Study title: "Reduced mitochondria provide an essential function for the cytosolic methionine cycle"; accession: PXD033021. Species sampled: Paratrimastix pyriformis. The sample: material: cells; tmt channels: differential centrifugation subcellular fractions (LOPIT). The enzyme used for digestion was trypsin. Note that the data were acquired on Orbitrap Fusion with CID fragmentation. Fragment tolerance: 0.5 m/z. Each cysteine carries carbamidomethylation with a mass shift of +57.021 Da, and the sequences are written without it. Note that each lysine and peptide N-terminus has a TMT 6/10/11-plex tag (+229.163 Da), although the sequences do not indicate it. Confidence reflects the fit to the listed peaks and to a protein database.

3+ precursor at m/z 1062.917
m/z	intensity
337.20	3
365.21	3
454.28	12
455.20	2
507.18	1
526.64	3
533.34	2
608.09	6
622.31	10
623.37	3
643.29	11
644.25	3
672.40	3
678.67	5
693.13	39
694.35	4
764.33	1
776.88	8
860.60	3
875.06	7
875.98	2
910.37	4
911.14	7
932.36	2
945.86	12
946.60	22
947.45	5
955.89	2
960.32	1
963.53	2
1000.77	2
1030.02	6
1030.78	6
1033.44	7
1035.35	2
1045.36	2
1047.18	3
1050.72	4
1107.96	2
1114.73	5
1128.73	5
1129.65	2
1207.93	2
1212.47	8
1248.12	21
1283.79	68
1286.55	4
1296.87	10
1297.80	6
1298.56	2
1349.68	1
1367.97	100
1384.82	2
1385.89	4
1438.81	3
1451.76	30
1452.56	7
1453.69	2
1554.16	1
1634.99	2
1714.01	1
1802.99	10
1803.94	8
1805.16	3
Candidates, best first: {"FASHPNPAYAVPAPVAAPAPAPVAAPAPAPVA": "confident, 99%"}
Calculated monoisotopic mass: 3185.7229 Da | Share of listed intensity explained: 45% | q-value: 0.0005 | From protein: 40S ribosomal protein S3 (PAPYR_4798, A0ABQ8ULE9) | Position in protein: 228-259 | Observed mass: 3185.729 Da | Order not fixed by the main ion series: F1-H4, P5-Y9, P12-A13, P14-V15, P18-A19, P20-V23, P26-A27, P28-A29, P30-A32
Fragment ions: y5 = 454.28; y5 M+1 = 455.20; b9²⁺ = 608.09; y7 = 622.31; y7 M+1 = 623.37; b10²⁺ = 643.29; b4 = 672.40; b11²⁺ or y8 = 693.13; b13²⁺ = 776.88; b15²⁺ = 875.06; b16²⁺ = 910.37; b17²⁺ = 945.86; b7-NH3 = 963.53; b19²⁺ = 1030.02; b8-H2O = 1033.44; y13 = 1128.73; y13 M+1 = 1129.65; b23²⁺ = 1212.47; b24²⁺ = 1248.12; y15 = 1296.87; y15 M+1 = 1297.80; b11 = 1384.82; y17 = 1438.81; b29²⁺ = 1451.76; y19 = 1634.99; y21 = 1802.99; y21 M+1 = 1803.94